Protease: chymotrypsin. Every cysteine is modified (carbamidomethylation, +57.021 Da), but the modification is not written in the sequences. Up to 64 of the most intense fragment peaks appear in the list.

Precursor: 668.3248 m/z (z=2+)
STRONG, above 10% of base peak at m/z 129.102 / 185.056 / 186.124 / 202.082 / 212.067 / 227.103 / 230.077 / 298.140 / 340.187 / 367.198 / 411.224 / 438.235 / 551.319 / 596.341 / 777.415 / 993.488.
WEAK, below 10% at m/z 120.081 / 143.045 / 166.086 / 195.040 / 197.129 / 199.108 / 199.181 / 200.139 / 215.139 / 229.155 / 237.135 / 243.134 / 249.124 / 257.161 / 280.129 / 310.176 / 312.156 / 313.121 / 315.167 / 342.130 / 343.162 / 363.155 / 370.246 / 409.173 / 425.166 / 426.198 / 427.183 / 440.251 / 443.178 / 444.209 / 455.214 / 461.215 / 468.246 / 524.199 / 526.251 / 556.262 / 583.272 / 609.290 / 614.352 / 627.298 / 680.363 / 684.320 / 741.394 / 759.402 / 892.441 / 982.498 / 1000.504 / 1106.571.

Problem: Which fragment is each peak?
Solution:
b2 230.077
y7 777.415
y9 993.488
int PEL 340.187
int PE 227.103
int GK 186.124
y4 438.235
y3 367.198
int PELAGK 596.341
a2 202.082
b2-H2O 212.067
int PELA 411.224
y5 551.319
int DPE 342.130
y8 892.441
y2 310.176
b4-NH3 427.183
int DPEL 455.214
b3 343.162
int TDPE 443.178
int AGK 257.161
int LAGK 370.246
int IT 215.139
y10 1106.571
int PELAG 468.246
a3 315.167
int PE-CO 199.108
b4 444.209
b4-H2O 426.198
y6 680.363
int IT-H2O 197.129
int EL 243.134
y7-H2O 759.402

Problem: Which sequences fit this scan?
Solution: DNITDPELAGKY - very high

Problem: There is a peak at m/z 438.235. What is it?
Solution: The peak at m/z 438.235 comes from y4, that is, the last 4 residues (AGKY), charge 1+.

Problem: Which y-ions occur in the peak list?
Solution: y2, y3, y4, y5, y6, y7, y8, y9 and y10.